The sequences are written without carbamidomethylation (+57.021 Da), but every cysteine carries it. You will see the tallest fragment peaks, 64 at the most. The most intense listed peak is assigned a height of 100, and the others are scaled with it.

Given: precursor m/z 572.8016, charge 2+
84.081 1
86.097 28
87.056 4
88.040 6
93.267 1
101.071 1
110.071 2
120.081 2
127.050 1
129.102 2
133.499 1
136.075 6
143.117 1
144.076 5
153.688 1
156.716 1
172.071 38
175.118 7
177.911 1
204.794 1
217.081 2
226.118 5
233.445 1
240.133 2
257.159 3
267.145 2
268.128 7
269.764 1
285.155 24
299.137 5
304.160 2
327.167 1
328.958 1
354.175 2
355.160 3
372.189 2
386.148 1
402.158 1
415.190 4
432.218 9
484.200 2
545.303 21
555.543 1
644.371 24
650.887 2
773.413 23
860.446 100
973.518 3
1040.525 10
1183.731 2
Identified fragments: 175.118 (y1) | 304.160 (y2) | 432.218 (y3) | 545.303 (y4) | 644.371 (y5) | 773.413 (y6) | 860.446 (y7) | 172.071 (b2) | 285.155 (b3) | 372.189 (b4) | 415.190 (y3-NH3) | 267.145 (b3-H2O) | 268.128 (b3-NH3) | 354.175 (b4-H2O) | 355.160 (b4-NH3) | 484.200 (b5-NH3) | 87.056 (a1) | 144.076 (a2) | 257.159 (a3) | 217.081 (int SE) | 86.097 (immonium L/I) | 101.071 (immonium Q)
Best match: NGLSEVIQER
Assignment confidence: almost certain
Elemental formula: C47H81N15O18 | Calculated mass: 1143.5884 Da | Share of listed intensity explained: 83% | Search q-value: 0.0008 | From protein: Single-stranded DNA binding protein Ssb-like OB fold domain-containing protein (GSPATT00033846001, A0C0Q3) | Position in protein: 89-98 | Precursor neutral mass: 1143.589 Da | Order not shown by the fragments: N1-G2

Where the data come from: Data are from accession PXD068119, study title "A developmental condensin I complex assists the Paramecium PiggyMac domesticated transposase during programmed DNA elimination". Taxon: Paramecium tetraurelia. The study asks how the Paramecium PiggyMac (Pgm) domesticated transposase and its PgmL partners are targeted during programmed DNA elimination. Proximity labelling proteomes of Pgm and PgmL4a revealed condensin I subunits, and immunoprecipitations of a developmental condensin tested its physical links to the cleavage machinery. The protease used was trypsin. Acquisition was done on timsTOF Pro 2.